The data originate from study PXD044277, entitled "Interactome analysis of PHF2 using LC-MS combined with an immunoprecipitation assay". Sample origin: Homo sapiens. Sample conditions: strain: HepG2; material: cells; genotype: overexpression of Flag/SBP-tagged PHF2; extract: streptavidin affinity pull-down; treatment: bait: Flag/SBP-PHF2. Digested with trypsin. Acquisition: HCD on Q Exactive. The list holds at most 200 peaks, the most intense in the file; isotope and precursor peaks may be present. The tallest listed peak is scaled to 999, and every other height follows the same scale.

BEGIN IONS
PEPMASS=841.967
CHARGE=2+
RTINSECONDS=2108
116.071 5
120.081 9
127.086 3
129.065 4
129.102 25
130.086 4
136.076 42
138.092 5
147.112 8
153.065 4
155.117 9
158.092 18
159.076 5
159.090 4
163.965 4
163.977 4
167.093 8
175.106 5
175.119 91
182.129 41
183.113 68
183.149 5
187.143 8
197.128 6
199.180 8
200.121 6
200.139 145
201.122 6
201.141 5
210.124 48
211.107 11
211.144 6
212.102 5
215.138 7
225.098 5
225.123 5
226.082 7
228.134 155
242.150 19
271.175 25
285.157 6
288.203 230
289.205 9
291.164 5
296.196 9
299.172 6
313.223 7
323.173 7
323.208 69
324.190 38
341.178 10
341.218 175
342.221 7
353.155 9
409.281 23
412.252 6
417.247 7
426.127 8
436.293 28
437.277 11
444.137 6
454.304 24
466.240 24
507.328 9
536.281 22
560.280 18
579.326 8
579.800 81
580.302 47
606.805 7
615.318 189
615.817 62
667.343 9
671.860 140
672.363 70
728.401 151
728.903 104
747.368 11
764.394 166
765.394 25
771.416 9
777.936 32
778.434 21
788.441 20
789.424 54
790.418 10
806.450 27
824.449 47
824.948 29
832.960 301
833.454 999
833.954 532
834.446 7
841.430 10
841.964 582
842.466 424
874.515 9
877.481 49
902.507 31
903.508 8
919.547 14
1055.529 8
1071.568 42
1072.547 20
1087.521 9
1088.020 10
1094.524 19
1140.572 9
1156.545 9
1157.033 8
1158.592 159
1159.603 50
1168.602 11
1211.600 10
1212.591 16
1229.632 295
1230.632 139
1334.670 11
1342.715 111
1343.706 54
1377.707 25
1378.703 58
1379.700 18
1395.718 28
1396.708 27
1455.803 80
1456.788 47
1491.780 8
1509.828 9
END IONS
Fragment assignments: 136.076 Imm-Y, 158.092 y1-NH3, 159.076 internal AS, 175.119 y1, 183.149 internal LP-CO, 200.139 a2, 201.141 a2 M+1, 210.124 b2-H2O, 211.107 b2-NH3, 211.144 internal LP, 228.134 b2, 271.175 y2-NH3, 288.203 y2, 289.205 y2 M+1, 313.223 a3, 323.208 b3-H2O, 324.190 b3-NH3, 341.218 b3, 342.221 b3 M+1, 353.155 internal ASH(+57.02), 417.247 y3, 436.293 b4-H2O, 437.277 b4-NH3, 454.304 b4, 466.240 internal IASH(+57.02), 507.328 b5-H2O, 536.281 y8^2, 579.800 y9^2, 580.302 y9^2 M+1, 606.805 y10-NH3^2, 615.318 y10^2, 615.817 y10^2 M+1, 667.343 y5, 671.860 y11^2, 672.363 y11^2 M+1, 728.401 y12^2, 728.903 y12^2 M+1, 747.368 y6-NH3, 764.394 y6, 765.394 y6 M+1, 777.936 y13^2, 778.434 y13^2 M+1, 788.441 b7-H2O, 789.424 b7-NH3, 806.450 b7, 832.960 parent-H2O^2, 833.454 parent-NH3^2, 833.954 parent-NH3^2 M+1, 841.964 parent^2, 842.466 parent^2 M+1, 877.481 y7, 902.507 b8-NH3, 903.508 b8-NH3 M+1, 1071.568 y8, 1140.572 y9-H2O, 1158.592 y9, 1159.603 y9 M+1, 1212.591 y10-NH3, 1229.632 y10, 1230.632 y10 M+1, 1342.715 y11, 1377.707 b12-H2O, 1378.703 b12-NH3, 1379.700 b12-NH3 M+1, 1395.718 b12, 1455.803 y12, 1491.780 b13-NH3
Potential peptides:
#1 QVLIASH(+57.02)LPSYELR [probable, 90%]
Mods: carbamidomethylation on H7; Elemental formula: C76H123N21O22; Monoisotopic mass: 1681.9152 Da; Bonds covered: 12 of 13; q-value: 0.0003; Source protein: Acetyl-CoA carboxylase 1 (ACACA, Q13085); Protein positions: 1083-1096; Protein's organism: Homo sapiens; Stretches of unproven order: S10-Y11